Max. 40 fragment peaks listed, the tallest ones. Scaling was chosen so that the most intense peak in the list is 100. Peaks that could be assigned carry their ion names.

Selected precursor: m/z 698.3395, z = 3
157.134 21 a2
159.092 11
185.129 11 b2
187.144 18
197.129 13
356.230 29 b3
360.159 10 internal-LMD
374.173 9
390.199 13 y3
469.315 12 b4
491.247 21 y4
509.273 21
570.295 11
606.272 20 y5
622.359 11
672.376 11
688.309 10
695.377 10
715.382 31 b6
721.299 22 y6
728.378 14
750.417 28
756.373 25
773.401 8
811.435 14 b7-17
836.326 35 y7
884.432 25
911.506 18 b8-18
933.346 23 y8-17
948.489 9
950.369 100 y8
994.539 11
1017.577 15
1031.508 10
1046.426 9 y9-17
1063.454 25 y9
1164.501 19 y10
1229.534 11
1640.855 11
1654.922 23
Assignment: ALK[+43.0058]LMDLTTLNDDDTNEK
Est. probability: 0.90
Modified residues: carbamylation on K3; Chemical formula: C86H145N23O35S; Monoisotopic mass: 2091.9994 Da; Precursor error: -1.3 ppm; Explained intensity: 58%; Bond coverage: 12 of 17; Residues the ladder does not order: A1-L2, M5-D6, L7-T8, N16-K18

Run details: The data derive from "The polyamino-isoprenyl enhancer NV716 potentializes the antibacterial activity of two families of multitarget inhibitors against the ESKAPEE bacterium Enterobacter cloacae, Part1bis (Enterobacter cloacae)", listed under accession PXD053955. The origin of the sample is Enterobacter cloacae. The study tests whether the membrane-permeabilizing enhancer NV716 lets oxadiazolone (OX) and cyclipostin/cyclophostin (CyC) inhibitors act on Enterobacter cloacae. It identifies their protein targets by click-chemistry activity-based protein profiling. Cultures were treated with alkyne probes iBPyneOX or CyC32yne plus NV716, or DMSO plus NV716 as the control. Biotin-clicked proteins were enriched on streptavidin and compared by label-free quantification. Sample conditions: strain: ATCC 23355; material: cell lysate; extract: streptavidin enrichment of click-labelled proteins. The peptides result from digestion with trypsin. The instrument was Q Exactive Plus. Processing: isotope clusters collapsed and converted to charge 1; other peaks left as measured.